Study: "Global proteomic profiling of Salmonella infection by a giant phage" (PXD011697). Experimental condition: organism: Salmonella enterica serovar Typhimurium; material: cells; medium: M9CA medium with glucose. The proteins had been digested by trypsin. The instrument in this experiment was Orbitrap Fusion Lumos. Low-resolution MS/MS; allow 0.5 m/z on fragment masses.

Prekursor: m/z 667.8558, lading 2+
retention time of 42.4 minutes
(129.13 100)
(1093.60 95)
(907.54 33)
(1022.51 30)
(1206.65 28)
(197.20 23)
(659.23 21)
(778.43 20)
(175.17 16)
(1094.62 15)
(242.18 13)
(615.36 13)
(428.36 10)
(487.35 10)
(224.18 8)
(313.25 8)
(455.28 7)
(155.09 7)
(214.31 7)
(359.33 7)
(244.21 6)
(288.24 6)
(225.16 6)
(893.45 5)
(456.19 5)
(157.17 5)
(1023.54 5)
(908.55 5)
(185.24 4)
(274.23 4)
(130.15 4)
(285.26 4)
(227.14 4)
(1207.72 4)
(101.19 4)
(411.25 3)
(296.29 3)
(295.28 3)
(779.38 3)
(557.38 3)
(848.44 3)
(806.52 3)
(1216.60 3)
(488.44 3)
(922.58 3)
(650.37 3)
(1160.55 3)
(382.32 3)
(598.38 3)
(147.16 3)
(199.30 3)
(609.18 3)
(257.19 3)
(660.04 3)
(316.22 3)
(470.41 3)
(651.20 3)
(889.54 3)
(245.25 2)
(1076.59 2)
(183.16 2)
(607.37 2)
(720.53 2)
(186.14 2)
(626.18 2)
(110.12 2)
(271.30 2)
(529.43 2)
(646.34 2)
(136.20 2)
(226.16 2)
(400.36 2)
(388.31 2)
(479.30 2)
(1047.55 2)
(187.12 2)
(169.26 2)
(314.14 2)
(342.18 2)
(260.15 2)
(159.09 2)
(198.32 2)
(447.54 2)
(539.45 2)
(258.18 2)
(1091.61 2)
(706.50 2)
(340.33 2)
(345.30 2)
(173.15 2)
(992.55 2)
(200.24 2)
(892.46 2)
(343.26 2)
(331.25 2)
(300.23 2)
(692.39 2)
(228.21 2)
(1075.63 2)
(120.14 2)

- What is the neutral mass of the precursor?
  The expression (m/z − 1.00728) × 2 evaluates to 1333.697 Da.

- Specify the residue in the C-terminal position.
  Arginine, symbol R.

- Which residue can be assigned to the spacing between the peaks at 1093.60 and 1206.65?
  Subtraction gives 113.05, which matches the residue mass of leucine or isoleucine (L/I) (113.08).

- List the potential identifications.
  KIADEYQQALR
Assignment confidence: 99%

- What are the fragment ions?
  1093.60 y9
907.54 y7
1022.51 y8
1206.65 y10
659.23 precursor-H2O^2
778.43 y6
175.17 y1
1094.62 y9 isotope
242.18 b2
615.36 y5
428.36 b4
487.35 y4
224.18 b2-H2O
313.25 b3
214.31 a2
359.33 y3
288.24 y2
157.17 y1-H2O
1023.54 y8 isotope
908.55 y7 isotope
285.26 a3
1207.72 y10 isotope
101.19 a1
411.25 b4-NH3
296.29 b3-NH3
295.28 b3-H2O
779.38 y6 isotope
557.38 b5
848.44 b7
488.44 y4 isotope
1160.55 b10
598.38 y5-NH3
470.41 y4-NH3
889.54 y7-H2O
1076.59 y9-NH3
720.53 b6
271.30 y2-NH3
136.20 Y immonium
400.36 a4
1047.55 b9